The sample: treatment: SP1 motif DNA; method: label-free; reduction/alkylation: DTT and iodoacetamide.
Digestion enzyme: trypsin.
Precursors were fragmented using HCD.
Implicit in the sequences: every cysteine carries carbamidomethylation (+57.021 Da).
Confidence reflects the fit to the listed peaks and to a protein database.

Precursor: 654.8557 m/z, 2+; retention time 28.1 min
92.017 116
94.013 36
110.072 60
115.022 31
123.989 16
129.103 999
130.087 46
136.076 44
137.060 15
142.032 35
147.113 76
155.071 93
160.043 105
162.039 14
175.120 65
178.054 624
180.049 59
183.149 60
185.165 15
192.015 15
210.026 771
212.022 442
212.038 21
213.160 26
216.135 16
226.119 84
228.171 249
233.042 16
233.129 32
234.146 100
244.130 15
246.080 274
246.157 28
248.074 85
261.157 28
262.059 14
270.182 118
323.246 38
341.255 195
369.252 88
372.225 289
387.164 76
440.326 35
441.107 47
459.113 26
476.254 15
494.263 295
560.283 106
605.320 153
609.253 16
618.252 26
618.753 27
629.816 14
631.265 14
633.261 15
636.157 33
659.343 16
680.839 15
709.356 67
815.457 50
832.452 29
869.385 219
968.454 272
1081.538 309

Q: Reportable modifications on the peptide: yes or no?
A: No, there is none to report.

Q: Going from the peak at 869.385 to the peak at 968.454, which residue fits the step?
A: With a residue mass of 99.068, valine (V) matches the gap of 99.069.

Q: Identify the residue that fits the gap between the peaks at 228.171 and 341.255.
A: The distance between the peaks is 113.084, which fits the residue mass of leucine or isoleucine (L/I), 113.084.

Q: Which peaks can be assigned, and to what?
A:
129.103 y1-H2O
130.087 y1-NH3
136.076 immonium Y
147.113 y1
216.135 y2-H2O
228.171 b2
234.146 y2
323.246 b3-H2O
341.255 b3
440.326 b4
476.254 y4-H2O
494.263 y4
605.320 y10++
709.356 y6
869.385 y7
968.454 y8
1081.538 y9

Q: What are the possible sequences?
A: VKIVCSQPYSK (near certain)